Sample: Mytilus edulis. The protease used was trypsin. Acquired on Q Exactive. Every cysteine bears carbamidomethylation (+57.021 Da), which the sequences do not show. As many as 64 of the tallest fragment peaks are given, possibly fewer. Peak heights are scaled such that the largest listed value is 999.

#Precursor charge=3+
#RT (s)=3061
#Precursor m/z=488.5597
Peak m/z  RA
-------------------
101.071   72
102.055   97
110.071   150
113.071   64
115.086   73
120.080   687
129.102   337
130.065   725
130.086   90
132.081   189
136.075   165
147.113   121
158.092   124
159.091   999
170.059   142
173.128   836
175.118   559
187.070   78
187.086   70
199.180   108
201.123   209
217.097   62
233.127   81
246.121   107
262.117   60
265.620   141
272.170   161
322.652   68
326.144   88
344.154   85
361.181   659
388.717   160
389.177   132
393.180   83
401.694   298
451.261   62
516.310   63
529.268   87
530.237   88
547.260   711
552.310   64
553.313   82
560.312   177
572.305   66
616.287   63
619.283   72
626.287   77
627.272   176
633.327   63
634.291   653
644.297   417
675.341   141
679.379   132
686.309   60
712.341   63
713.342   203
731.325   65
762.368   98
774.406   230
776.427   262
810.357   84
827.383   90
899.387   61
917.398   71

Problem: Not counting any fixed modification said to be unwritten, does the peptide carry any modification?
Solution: No, none.

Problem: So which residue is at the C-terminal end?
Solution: Arginine, i.e. R.

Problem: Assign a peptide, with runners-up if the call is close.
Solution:
1) KRDEDWSWGER | firm

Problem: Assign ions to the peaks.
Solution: {"159.091": "W immonium", "547.260": "y4", "361.181": "y3", "634.291": "y5", "175.118": "y1", "644.297": "b5", "627.272": "b5-17", "265.620": "y4-17(2+)", "158.092": "y1-17", "102.055": "E immonium", "530.237": "y4-17", "529.268": "b4", "344.154": "y3-17", "187.070": "GE internal", "626.287": "b5-18", "917.398": "b7", "322.652": "b5(2+)", "616.287": "y5-18"}

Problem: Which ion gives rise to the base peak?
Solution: At m/z 159.091 the ion is W immonium, which denotes the immonium ion of tryptophan.

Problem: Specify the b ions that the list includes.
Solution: b4, b5 and b7.

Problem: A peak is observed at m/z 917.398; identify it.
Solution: The peak at m/z 917.398 belongs to b7, i.e. the first 7 residues (KRDEDWS), charge 1+.

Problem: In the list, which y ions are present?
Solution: y1, y3, y4 and y5.